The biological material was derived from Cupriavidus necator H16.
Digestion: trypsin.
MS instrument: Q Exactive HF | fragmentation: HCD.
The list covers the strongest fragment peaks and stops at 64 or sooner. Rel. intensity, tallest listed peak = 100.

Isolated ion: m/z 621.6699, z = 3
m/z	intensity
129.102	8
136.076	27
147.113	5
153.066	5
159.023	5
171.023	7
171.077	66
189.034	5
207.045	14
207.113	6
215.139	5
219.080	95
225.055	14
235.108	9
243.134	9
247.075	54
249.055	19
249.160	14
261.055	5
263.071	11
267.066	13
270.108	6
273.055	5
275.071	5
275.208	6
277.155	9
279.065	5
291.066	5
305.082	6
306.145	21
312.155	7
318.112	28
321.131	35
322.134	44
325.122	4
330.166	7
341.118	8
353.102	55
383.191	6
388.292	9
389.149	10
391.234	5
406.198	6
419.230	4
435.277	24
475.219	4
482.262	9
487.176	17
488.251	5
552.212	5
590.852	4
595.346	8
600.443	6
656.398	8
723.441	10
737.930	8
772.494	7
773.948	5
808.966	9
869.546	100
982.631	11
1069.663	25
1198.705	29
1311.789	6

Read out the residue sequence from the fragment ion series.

The uncharged mass of the precursor at m/z 621.6699 (3+) is 1861.988 Da.

From the C-terminus, the y series, with water plus one proton (19.018) as its origin:
y1 147.113: +128.095 = K
y2 275.208: +128.095 = K
y3 388.292: +113.084 = L/I
y5 600.443: +212.151 = maybe L/I + V; order not shown
y7 772.494: +172.051 = maybe D + G; order not shown
y8 869.546: +97.052 = P
y9 982.631: +113.085 = L/I
y10 1069.663: +87.032 = S
y11 1198.705: +129.042 = E
y12 1311.789: +113.084 = L/I
From the last y ion to the intact peptide (MH+): 551.21 = residues not identified by this step

b-ion ladder, read starting at the N-terminus, from a single proton (1.007):
b2 247.075: +246.068 = maybe D + M; order not shown
b3 318.112: +71.037 = A
b4 389.149: +71.037 = A
b5 552.212: +163.063 = Y

Together the steps give [246.068 Da]AAYLESLP[172.051 Da][212.151 Da]LKK, with each open stretch written as its mass. L = Leu or Ile.

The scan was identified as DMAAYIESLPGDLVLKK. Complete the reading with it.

Gap 246.068 -> DM (246.067)
Gap 172.051 -> GD (172.048)
Gap 212.151 -> LV (212.152)
Peptide mass: 1861.986 Da (calculated).

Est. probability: 99%
Interpreted peaks: 869.546 = y8, 219.080 = a2, 247.075 = b2, 1198.705 = y11, 318.112 = b3, 136.076 = immonium Y, 1069.663 = y10, 435.277 = y8++, 306.145 = internal AAY, 249.160 = internal YI-CO, 982.631 = y9, 389.149 = b4, 388.292 = y3, 243.134 = internal IE, 277.155 = internal YI, 482.262 = internal PGDLV, 808.966 = y15++, 235.108 = internal AY, 595.346 = internal PGDLVL, 656.398 = y12++, 129.102 = y1-H2O, 737.930 = y13++, 312.155 = internal IES-H2O, 772.494 = y7, 330.166 = internal IES, 207.113 = internal AY-CO, 406.198 = internal YIE, 383.191 = internal LPGD, 275.208 = y2, 600.443 = y5, 1311.789 = y12, 270.108 = internal PGD, 147.113 = y1, 215.139 = internal IE-CO, 552.212 = b5, 419.230 = internal AAYI, 590.852 = y11-H2O++